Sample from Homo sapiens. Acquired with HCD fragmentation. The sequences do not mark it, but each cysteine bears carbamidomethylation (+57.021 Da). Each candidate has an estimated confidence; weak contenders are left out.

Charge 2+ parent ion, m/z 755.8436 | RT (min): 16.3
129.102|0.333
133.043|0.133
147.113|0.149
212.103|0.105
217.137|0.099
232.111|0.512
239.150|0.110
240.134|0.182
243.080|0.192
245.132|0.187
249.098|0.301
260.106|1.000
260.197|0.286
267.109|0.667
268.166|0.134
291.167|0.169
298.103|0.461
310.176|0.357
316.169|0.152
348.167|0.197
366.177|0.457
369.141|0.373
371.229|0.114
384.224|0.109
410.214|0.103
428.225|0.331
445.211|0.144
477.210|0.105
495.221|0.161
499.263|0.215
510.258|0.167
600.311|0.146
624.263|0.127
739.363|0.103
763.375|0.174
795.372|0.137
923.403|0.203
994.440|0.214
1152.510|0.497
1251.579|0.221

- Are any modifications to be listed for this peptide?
  No modifications to list.

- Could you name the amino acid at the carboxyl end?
  Residue: lysine (K).

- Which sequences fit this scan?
  VCVGTACYTAHSGK
ID confidence: confident
Also possible: nothing close

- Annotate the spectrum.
  147.113 y1 | 291.167 y3 | 428.225 y4 | 499.263 y5 | 600.311 y6 | 763.375 y7 | 923.403 y8 | 994.440 y9 | 1152.510 y11 | 1251.579 y12 | 260.106 b2 | 129.102 y1-H2O | 410.214 y4-H2O | 232.111 a2 | 133.043 immonium C(cam)

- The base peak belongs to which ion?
  The peak at m/z 260.106 comes from b2, that is, the first 2 residues (VC), charge 1+.